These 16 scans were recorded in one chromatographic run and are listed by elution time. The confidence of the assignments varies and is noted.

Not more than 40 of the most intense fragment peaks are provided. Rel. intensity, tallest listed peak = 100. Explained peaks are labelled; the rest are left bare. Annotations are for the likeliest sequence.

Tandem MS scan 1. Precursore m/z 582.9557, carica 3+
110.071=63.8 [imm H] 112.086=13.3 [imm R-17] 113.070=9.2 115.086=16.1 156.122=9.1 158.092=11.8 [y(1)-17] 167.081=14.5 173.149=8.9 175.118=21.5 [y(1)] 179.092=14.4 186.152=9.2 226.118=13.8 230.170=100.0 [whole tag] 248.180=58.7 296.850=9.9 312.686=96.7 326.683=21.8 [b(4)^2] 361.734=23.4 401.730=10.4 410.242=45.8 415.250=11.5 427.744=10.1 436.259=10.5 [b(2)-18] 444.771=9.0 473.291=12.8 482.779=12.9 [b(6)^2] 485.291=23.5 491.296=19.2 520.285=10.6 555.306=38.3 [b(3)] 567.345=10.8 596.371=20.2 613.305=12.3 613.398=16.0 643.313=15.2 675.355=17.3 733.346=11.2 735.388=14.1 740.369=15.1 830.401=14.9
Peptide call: [TMT6plex]-SHTPRRHY[Phospho]NNR (very weak, 30%); or [TMT6plex]-S[Phospho]HTPRRHYNNR (very weak, 10%)
Localization is not certain.
Neutral mass: 1745.845 Da

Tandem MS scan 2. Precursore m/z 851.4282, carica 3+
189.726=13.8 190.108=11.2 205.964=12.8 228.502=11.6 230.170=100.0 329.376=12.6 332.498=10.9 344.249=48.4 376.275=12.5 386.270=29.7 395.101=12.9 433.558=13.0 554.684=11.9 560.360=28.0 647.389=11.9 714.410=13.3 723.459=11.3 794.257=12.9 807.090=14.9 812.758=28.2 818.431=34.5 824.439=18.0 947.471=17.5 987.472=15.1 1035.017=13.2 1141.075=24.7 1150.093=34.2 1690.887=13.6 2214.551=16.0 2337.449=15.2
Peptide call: unknown
Neutral mass: 2551.263 Da

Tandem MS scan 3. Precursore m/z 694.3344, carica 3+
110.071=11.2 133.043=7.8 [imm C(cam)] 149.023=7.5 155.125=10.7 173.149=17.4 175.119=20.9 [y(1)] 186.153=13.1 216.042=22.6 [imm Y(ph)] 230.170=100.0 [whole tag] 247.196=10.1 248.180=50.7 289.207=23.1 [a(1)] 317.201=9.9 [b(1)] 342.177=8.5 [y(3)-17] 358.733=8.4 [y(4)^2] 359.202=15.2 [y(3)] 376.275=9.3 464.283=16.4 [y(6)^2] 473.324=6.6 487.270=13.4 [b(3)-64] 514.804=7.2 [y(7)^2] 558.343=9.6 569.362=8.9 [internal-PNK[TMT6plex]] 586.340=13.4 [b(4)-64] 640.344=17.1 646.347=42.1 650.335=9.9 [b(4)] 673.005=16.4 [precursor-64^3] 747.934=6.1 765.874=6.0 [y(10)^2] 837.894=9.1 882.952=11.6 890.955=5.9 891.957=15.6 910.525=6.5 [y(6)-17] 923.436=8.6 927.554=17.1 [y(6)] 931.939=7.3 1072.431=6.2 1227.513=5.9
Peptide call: [TMT6plex]-SM[Oxidation]SVY[Phospho]C[Carbamidomethyl]TPNK[TMT6plex]PSR (strong, 85%); or [TMT6plex]-SM[Oxidation]SVYC[Carbamidomethyl]T[Phospho]PNK[TMT6plex]PSR (very weak, 15%)
Localization is not certain.
Precursor error: -3.6 ppm
Share of listed intensity explained: 54%
Neutral mass: 2079.981 Da

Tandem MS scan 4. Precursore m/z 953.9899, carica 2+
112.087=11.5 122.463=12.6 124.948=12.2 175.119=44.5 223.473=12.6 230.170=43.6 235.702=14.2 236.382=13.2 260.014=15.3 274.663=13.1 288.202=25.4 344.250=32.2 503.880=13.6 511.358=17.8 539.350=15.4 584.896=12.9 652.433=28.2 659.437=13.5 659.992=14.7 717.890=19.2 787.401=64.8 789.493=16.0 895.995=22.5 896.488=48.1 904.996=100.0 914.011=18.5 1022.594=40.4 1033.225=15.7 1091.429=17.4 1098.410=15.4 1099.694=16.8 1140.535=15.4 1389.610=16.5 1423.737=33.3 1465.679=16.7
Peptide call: unknown
Neutral mass: 1905.965 Da

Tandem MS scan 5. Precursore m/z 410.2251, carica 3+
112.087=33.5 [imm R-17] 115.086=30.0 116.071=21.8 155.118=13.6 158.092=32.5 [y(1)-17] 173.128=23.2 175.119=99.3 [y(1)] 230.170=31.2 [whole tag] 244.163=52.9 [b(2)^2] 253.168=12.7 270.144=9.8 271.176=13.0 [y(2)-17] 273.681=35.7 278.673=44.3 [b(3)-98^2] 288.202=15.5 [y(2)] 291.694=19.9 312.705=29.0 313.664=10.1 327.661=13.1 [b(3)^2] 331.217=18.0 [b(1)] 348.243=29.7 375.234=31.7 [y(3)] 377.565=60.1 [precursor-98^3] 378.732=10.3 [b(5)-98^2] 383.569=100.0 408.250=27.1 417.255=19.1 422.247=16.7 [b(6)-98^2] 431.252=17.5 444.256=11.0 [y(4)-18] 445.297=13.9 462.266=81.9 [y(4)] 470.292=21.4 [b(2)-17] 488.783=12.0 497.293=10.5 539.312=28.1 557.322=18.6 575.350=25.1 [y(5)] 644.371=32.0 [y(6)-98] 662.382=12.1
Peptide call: [TMT6plex]-TRS[Phospho]LSSLR (very strong, 99%)
Precursor error: -0.4 ppm
Share of listed intensity explained: 57%
Neutral mass: 1227.653 Da

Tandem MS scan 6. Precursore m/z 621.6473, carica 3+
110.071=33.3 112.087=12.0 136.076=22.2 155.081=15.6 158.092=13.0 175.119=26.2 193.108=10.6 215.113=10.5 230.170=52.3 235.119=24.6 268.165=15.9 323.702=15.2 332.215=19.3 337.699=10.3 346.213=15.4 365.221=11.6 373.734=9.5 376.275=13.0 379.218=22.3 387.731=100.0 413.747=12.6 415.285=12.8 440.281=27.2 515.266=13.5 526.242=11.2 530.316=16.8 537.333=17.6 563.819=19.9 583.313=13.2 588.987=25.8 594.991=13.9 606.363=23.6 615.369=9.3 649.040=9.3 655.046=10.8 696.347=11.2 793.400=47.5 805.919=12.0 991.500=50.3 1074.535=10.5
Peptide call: no reliable match
Neutral mass: 1861.920 Da

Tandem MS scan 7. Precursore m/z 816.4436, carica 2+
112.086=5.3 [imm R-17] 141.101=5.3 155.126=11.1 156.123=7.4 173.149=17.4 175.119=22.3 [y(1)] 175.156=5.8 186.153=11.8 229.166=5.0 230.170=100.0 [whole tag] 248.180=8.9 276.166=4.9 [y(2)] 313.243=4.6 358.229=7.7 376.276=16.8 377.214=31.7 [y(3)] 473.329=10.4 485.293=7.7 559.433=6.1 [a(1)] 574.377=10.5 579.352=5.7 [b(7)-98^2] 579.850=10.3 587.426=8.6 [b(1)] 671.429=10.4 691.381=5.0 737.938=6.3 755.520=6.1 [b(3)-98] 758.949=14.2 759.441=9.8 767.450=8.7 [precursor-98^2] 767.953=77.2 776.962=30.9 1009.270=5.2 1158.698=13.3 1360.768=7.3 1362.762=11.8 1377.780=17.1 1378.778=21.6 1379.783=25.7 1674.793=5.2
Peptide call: [TMT6plex]-K[TMT6plex]VS[Phospho]LSSDTTR (weak, 55%); or [TMT6plex]-K[TMT6plex]VSLSS[Phospho]DTTR (very weak, 15%); or [TMT6plex]-K[TMT6plex]VSLS[Phospho]SDTTR (very weak, 15%)
Localization is not certain.
Neutral mass: 1630.873 Da

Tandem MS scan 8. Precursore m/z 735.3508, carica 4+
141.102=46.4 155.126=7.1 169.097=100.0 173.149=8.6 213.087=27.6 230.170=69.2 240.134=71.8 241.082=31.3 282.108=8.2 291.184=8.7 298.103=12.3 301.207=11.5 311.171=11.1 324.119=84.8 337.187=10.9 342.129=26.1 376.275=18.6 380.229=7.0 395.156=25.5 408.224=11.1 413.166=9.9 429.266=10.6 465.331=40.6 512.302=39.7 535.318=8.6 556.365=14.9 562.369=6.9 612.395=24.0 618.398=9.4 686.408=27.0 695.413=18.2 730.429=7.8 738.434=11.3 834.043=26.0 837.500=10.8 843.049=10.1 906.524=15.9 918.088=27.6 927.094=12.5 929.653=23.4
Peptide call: no confident match
Neutral mass: 2937.374 Da

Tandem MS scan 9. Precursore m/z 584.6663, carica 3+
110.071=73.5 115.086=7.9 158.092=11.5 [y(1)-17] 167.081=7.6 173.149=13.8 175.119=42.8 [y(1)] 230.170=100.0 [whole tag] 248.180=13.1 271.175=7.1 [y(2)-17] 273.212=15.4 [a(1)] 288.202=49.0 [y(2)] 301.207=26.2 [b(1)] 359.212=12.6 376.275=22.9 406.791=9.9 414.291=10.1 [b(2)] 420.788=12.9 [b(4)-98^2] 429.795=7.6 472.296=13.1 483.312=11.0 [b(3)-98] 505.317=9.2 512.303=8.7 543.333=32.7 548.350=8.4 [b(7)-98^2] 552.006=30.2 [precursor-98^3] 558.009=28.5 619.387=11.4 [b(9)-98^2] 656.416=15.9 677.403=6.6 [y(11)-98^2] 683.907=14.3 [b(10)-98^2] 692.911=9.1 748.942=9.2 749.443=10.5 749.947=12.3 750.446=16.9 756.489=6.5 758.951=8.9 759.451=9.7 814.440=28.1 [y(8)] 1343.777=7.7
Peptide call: [TMT6plex]-ALS[Phospho]K[TMT6plex]PGTAAELR (very strong, 99%)
Precursor error: +1.3 ppm
Share of listed intensity explained: 51%
Neutral mass: 1750.977 Da

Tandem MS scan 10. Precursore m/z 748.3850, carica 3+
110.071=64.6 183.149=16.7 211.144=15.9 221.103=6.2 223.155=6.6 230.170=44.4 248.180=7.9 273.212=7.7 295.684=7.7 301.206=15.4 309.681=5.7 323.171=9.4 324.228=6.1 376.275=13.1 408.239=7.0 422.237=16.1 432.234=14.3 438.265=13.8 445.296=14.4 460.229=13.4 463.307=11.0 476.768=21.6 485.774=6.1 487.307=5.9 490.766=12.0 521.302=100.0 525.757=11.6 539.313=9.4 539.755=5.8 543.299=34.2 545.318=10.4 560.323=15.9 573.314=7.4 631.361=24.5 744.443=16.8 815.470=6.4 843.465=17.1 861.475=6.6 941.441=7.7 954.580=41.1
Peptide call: no confident match
Neutral mass: 2242.133 Da

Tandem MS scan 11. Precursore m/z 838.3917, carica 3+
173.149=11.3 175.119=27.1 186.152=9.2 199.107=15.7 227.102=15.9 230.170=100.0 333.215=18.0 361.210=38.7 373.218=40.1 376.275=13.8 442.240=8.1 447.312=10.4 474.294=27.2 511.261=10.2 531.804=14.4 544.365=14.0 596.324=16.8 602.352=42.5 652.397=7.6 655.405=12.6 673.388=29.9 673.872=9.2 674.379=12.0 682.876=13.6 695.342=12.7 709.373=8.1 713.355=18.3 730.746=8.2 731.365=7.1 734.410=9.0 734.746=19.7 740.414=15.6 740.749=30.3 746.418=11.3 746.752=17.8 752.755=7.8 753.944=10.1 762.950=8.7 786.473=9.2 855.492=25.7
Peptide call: unknown
Neutral mass: 2512.153 Da

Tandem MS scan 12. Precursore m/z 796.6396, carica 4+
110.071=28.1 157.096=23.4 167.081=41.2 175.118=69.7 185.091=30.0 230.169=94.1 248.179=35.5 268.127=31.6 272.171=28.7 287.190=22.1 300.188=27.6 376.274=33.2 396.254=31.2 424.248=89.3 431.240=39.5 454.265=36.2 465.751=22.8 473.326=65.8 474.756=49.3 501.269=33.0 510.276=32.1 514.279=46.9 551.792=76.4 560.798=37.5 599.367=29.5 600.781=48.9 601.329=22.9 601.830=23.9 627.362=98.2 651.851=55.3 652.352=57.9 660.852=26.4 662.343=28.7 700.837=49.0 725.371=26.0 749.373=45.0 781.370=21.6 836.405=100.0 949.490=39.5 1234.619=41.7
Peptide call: no reliable match
Neutral mass: 3182.529 Da

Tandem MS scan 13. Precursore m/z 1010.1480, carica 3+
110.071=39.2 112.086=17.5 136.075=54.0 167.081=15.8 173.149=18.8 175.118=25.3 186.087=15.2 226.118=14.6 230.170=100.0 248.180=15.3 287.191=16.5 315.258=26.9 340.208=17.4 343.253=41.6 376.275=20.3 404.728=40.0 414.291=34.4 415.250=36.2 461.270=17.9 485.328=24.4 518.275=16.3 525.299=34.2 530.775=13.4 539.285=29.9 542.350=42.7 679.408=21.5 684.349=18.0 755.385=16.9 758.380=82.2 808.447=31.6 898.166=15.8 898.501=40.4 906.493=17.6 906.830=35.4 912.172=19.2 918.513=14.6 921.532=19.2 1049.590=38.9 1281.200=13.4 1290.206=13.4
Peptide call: none found
Neutral mass: 3027.422 Da

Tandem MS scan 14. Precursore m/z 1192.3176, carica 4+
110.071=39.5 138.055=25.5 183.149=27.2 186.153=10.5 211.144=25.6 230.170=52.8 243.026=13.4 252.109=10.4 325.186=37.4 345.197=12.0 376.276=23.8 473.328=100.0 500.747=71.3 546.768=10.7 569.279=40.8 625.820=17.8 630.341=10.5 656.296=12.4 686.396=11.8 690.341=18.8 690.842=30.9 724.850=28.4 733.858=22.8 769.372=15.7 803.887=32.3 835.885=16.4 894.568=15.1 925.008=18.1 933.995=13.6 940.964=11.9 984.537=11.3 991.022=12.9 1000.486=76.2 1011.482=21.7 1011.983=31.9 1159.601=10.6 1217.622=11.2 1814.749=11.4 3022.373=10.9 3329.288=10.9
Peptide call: none found
Neutral mass: 4765.241 Da

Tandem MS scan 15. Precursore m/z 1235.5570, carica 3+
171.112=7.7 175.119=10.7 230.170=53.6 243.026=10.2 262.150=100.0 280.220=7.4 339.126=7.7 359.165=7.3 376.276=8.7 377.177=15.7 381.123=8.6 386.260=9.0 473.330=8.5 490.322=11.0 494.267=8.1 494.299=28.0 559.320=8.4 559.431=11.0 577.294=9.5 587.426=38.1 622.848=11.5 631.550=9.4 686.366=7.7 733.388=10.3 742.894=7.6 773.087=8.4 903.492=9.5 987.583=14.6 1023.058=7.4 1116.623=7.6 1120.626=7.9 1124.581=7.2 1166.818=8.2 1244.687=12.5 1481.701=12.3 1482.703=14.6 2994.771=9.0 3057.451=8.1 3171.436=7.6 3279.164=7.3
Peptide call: unassigned
Neutral mass: 3703.649 Da

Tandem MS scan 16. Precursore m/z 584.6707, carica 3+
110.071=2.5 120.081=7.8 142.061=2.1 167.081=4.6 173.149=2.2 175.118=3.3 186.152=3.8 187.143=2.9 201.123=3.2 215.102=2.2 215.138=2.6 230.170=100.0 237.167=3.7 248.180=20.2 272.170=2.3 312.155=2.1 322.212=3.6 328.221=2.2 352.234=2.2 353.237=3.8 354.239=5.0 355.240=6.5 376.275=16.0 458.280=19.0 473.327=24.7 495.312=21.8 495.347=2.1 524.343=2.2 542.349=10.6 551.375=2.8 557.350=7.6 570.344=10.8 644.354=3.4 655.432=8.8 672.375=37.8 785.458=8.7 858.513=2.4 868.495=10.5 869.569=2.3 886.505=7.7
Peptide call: no peptide assigned
Neutral mass: 1750.990 Da

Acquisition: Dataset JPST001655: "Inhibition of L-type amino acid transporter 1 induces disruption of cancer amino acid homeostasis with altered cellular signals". The sample was obtained from Homo sapiens. Phosphoproteomics of three human biliary tract cancer cell lines treated briefly with the LAT1 inhibitor JPH203 versus untreated controls. Cells were treated for 15 or 30 minutes to find immediate phosphorylation signaling changes. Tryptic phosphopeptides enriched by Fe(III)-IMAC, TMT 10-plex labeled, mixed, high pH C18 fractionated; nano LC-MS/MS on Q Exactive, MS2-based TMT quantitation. Cleaved with trypsin. Tandem mass spectra were obtained on Q Exactive.